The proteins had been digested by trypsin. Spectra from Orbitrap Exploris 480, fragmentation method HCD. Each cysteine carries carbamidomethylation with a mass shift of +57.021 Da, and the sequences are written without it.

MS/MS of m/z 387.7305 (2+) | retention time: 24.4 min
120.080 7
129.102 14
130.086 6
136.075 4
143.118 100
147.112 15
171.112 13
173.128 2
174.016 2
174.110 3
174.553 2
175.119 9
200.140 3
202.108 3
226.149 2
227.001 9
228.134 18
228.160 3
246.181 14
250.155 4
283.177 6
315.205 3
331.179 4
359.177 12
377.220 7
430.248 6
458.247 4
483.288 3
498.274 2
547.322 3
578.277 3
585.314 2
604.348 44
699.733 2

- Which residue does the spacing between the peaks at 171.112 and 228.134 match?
  The gap comes to 57.022. The residue that fits is glycine (G), residue mass 57.021.

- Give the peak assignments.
  y1-18 at 129.102 | y1-17 at 130.086 | a2 at 143.118 | y1 at 147.112 | b2 at 171.112 | a3 at 200.140 | b3 at 228.134 | y2 at 246.181 | int. GGIM at 359.177 | y3 at 377.220 | y5 at 547.322 | y6 at 604.348

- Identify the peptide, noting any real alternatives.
  GLGGIMVK [0.98]

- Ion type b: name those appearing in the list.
  b2 and b3.

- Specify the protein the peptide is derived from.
  Metastasis-associated protein MTA2 (MTA2, O94776), residues 552 to 559.

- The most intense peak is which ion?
  Ion: a2. m/z: 143.118. Corresponds to the first 2 residues (GL), charge 1+, minus CO.

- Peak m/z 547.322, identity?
  At m/z 547.322 the ion is y5, which denotes the last 5 residues (GIMVK), charge 1+.